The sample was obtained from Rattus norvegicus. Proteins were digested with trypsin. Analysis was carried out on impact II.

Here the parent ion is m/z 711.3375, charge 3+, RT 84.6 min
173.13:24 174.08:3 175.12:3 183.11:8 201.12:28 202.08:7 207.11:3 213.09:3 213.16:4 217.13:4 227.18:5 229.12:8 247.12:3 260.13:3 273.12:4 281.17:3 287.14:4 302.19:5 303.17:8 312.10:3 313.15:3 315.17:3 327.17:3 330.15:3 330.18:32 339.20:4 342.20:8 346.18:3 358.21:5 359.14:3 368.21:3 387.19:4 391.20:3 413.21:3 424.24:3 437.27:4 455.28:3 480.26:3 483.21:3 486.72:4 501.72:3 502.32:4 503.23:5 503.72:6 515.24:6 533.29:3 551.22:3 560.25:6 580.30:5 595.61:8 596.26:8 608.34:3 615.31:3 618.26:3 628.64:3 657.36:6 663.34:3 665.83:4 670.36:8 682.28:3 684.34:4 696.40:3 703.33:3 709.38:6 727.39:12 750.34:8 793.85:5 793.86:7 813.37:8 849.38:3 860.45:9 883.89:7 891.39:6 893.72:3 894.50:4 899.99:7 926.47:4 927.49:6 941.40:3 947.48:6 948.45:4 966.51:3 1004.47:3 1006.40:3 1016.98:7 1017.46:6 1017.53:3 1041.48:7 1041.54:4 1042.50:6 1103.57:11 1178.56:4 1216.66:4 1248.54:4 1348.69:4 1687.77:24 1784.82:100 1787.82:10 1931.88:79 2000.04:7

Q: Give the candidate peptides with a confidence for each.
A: VTFPTSFSSHDLENFFTR 99%

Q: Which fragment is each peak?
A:
- a2, 173.13
- y1, 175.12
- b2-H2O, 183.11
- b2, 201.12
- int. DL, 229.12
- b3-H2O, 330.18
- int. TFP, 346.18
- y15^3+, 595.61
- b6-H2O, 615.31
- y5, 684.34
- y12^2+, 750.34
- y13^2+, 793.86
- y6, 813.37
- y15-H2O^2+, 883.89
- y7, 926.47
- y17^2+, 1016.98
- y8, 1041.48
- y9, 1178.56
- y14, 1687.77
- y15, 1784.82
- y16, 1931.88